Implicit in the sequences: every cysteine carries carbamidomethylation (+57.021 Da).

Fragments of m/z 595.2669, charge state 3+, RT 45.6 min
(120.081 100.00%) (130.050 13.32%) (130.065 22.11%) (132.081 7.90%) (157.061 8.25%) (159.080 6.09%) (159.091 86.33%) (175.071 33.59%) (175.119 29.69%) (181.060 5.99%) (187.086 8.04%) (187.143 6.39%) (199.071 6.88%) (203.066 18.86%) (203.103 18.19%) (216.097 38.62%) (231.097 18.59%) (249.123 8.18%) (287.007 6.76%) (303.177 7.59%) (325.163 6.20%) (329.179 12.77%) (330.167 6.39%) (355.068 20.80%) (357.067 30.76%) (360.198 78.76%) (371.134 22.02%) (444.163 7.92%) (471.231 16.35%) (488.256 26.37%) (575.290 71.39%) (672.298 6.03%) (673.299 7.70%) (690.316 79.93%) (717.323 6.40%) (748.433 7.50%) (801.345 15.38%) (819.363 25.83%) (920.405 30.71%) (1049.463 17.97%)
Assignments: 175.119 is y1; 303.177 is y2; 360.198 is y3; 488.256 is y4; 575.290 is y5; 690.316 is y6; 819.363 is y7; 920.405 is y8; 203.066 is b2; 717.323 is b6; 471.231 is y4-NH3; 672.298 is y6-H2O; 801.345 is y7-H2O; 1049.463 is y9-H2O; 371.134 is b3-H2O; 175.071 is a2; 203.103 is internal TE-CO; 216.097 is internal SQ; 231.097 is internal TE; 249.123 is internal FT; 329.179 is internal SQL; 120.081 is imm. F; 159.091 is imm. W
Peptide call: DSWSQLFTEDSQGQR (confidence 99%)
PTMs: none
Formula: C75H110N22O29
Share of listed intensity explained: 81%
Bond coverage: 10 of 14
Taxon: Homo sapiens
Measured neutral mass: 1782.779 Da
Stretches of unproven order: D1-S2, W3-L6

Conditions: Sample from Homo sapiens. Digested with trypsin. The fragmentation method was HCD.